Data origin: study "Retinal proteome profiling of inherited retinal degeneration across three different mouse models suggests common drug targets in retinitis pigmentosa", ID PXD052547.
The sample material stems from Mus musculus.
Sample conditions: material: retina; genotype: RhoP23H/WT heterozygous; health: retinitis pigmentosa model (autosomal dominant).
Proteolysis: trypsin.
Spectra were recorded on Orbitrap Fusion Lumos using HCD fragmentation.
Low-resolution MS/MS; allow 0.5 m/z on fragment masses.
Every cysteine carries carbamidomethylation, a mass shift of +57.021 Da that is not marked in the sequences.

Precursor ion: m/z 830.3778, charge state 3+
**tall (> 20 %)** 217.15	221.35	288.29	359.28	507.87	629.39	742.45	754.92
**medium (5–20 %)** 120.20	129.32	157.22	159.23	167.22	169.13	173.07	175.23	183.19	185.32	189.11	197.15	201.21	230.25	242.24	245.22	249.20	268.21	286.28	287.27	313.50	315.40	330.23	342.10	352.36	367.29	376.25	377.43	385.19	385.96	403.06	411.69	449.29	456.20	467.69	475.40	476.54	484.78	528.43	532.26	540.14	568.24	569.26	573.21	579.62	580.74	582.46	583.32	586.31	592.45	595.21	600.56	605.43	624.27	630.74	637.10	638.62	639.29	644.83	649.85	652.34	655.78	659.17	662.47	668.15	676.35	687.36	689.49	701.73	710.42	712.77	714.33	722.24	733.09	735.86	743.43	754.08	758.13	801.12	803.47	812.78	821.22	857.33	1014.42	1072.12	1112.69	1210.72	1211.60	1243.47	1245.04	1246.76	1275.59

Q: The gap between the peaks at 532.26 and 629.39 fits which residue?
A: Spacing 97.13 -> proline (P), residue mass 97.05.

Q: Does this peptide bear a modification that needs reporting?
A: No modifications to list.

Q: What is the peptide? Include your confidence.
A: SEMDETQIQLAGDDVDLPEDLR
Posterior probability: 90%

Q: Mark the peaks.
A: 629.39 y_5, 288.29 y_2, 742.45 y_6, 217.15 b_2, 857.33 y_7, 532.26 y_4, 175.23 y_1, 624.27 b_11^2, 652.34 b_12^2, 189.11 a_2, 714.33 y_13^2, 743.43 y_6 13C, 1246.76 b_11, 330.23 b_3-18